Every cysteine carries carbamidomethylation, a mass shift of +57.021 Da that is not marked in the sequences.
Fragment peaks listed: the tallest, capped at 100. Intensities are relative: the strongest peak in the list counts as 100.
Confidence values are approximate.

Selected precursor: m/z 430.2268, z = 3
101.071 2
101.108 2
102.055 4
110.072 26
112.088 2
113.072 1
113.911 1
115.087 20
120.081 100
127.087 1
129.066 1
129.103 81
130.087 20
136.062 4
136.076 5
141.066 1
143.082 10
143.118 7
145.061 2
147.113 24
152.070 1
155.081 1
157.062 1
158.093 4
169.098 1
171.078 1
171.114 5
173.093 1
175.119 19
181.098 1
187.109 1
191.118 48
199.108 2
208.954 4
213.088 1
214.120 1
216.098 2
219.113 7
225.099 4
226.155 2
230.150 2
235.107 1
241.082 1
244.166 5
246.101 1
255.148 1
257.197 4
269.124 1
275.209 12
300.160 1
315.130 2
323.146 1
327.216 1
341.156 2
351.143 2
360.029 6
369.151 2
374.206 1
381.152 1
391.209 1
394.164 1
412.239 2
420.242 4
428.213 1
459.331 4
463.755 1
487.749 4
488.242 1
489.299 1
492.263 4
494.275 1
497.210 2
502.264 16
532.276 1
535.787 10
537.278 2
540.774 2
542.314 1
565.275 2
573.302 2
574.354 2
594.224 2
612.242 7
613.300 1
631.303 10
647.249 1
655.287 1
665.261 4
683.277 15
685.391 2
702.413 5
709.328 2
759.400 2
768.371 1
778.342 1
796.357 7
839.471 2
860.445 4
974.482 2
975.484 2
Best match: AFSGSHQDAIKK
Estimated confidence: high
Molecular formula: C56H89N17O18
Precursor mass error: +1.1 ppm
Explained intensity: 61%
Backbone bonds with an ion: 9 of 11
Protein match: 2-isopropylmalate synthase (leu-4, Q7SFM2)
Taxon: Neurospora crassa
Order not fixed by the main ion series: A1-F2, A9-I10
Assignments: immonium Q at 101.071 | immonium K at 101.108 | immonium H at 110.072 | immonium F at 120.081 | y1-H2O at 129.103 | y1-NH3 at 130.087 | SG internal at 145.061 | y1 at 147.113 | a2 at 191.118 | b2 at 219.113 | SH internal at 225.099 | FS internal at 235.107 | y2-H2O at 257.197 | y2 at 275.209 | QDA internal at 315.130 | SGSH internal at 369.151 | HQD internal at 381.152 | y7++ at 420.242 | QDAI internal at 428.213 | y4 at 459.331 | y8++ at 463.755 | y9++ at 492.263 | y10++ at 535.787 | y5 at 574.354 | y6-NH3 at 685.391 | y6 at 702.413 | y7 at 839.471

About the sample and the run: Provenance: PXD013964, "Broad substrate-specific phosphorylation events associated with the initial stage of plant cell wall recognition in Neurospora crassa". The biological material was derived from Neurospora crassa. Recorded for this sample: strain: FGSC 2489; genotype: wild type; medium: Vogel's salts, pre-grown on 2% sucrose; treatment: cellobiose; dose: 0.5%; time: 2 minute. The sample was digested using trypsin. Acquisition was done on Q Exactive.